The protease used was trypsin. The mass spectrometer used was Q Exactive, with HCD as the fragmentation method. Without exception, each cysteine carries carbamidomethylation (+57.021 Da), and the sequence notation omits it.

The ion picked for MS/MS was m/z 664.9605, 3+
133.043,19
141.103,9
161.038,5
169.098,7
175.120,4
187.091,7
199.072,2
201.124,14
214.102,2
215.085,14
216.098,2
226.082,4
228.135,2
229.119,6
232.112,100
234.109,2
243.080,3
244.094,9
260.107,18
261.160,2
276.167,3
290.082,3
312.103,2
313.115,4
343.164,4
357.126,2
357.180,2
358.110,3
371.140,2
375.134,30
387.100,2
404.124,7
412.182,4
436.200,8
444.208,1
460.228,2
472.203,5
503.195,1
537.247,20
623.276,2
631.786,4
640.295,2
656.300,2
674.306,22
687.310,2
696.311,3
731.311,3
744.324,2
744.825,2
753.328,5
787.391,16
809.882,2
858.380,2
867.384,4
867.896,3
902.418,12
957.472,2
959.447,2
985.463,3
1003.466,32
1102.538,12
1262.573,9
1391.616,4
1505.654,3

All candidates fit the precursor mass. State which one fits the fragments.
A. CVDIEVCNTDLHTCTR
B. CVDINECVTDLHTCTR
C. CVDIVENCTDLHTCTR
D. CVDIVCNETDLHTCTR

CVDINECVTDLHTCTR, listed as B.

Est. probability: 0.99
Peak labels:
133.043 a1
175.120 y1
201.124 VT internal
216.098 NE-CO internal
226.082 NE-H2O internal
228.135 IN internal
229.119 DI internal
232.112 a2
244.094 NE internal
260.107 b2
276.167 y2
290.082 EC internal
343.164 DIN internal
357.126 b3-H2O
357.180 INE internal
375.134 b3
404.124 NEC internal
436.200 y3
472.203 DINE internal
503.195 NECV internal
537.247 y4
623.276 y10-NH3 2+
631.786 y10 2+
656.300 y5-H2O
674.306 y5
687.310 y11-H2O 2+
696.311 y11 2+
731.311 b6
744.324 y12-H2O 2+
744.825 y12-NH3 2+
753.328 y12 2+
787.391 y6
809.882 y13 2+
858.380 y14-H2O 2+
867.384 y14 2+
902.418 y7
985.463 y8-H2O
1003.466 y8
1102.538 y9
1262.573 y10
1391.616 y11
1505.654 y12